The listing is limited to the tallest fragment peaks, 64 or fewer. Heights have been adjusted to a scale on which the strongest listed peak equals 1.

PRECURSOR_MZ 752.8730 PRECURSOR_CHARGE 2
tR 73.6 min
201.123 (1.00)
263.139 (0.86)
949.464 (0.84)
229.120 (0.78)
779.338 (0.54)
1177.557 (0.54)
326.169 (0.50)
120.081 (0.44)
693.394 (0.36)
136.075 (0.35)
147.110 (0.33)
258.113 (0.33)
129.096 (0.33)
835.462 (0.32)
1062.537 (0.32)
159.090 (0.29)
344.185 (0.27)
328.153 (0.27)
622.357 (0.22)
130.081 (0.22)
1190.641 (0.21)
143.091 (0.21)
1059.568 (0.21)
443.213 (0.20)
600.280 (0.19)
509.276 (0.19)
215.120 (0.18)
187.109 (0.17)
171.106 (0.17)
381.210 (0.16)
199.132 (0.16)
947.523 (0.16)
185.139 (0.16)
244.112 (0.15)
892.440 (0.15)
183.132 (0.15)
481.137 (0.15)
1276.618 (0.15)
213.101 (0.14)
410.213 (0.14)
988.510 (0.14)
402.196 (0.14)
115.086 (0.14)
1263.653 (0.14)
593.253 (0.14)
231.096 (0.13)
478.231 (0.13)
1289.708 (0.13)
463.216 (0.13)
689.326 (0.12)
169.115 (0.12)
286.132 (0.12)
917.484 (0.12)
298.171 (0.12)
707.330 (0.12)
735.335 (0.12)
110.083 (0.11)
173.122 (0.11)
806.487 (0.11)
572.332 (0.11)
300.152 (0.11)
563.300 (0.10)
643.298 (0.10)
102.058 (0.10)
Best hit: DLVDLGIWDEAMK
Confidence in the match: confident
Modifications: none
Intensity explained: 35%
Backbone bonds with an ion: 9 of 12
Order taken from the database: D1-L2, E10-M12
Fragment matches: y1 147.110, immonium W 159.090, a2 201.123, b2 229.120, b4 443.213, y4 478.231, y5 593.253, y6 779.338, y7 892.440, y8 949.464, y9 1062.537, y10 1177.557, y11 1276.618

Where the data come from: Protease for the digest: trypsin.